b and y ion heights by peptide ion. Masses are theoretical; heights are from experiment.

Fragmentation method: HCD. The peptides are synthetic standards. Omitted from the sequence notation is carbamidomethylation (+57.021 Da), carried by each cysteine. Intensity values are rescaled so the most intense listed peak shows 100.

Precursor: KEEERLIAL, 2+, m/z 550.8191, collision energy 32
132.10 15 <y1>, 203.14 19 <y2>,
258.14 5 <b2>, 316.22 1 <y3>,
336.67 7 <b5++>, 387.19 3 <b3>,
393.21 12 <b6++>, 449.75 37 <b7++>,
485.27 31 <b8++>, 516.23 1 <b4>,
585.41 8 <y5>, 672.33 4 <b5>,
714.45 21 <y6>, 785.42 9 <b6>,
843.49 69 <y7>, 898.50 13 <b7>,
969.54 8 <b8>, 972.54 100 <y8>

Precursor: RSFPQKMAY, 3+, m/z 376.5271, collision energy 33
182.08 54 <y1>, 244.14 50 <b2>,
369.19 8 <y6++>, 384.16 6 <y3>,
391.21 100 <b3>, 438.23 9 <b7++>,
512.25 14 <y4>, 616.32 26 <b5>,
640.31 8 <y5>

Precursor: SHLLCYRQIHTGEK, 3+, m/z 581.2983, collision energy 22
147.11 6 <y1>, 225.10 46 <b2>,
276.16 2 <y2>, 333.18 3 <y3>,
338.18 19 <b3>, 434.22 3 <y4>,
451.27 2 <b4>, 529.76 2 <b8++>,
566.30 2 <y9++>, 571.28 3 <y5>,
646.31 12 <y10++>, 654.84 3 <b10++>,
702.86 41 <y11++>, 705.36 2 <b11++>,
759.40 100 <y12++>, 798.39 5 <b13++>

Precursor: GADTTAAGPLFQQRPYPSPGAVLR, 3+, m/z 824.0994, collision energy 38
129.07 16 <b2>, 175.12 89 <y1>,
244.09 24 <b3>, 288.20 10 <y2>,
306.70 2 <y6++>, 345.14 48 <b4>,
446.19 8 <b5>, 515.33 2 <y5>,
517.23 6 <b6>, 606.85 6 <y11++>,
612.38 20 <y6>, 670.88 6 <y12++>,
699.41 3 <y7>, 734.90 11 <y13++>,
796.47 24 <y8>, 808.44 16 <y14++>,
864.98 5 <y15++>, 913.51 49 <y16++>,
942.02 100 <y17++>, 959.53 4 <y9>,
977.54 75 <y18++>, 1013.06 43 <y19++>,
1056.58 54 <y10>, 1063.58 30 <y20++>

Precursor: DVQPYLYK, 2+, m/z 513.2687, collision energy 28
147.11 6 <y1>, 215.10 36 <b2>,
293.67 1 <y4++>, 310.18 21 <y2>,
342.19 1 <y5++>, 343.16 12 <b3>,
406.22 2 <y6++>, 423.26 10 <y3>,
440.21 1 <b4>, 455.76 1 <y7++>,
586.32 6 <y4>, 603.28 1 <b5>,
683.38 100 <y5>, 716.36 1 <b6>,
811.43 23 <y6>, 879.42 1 <b7>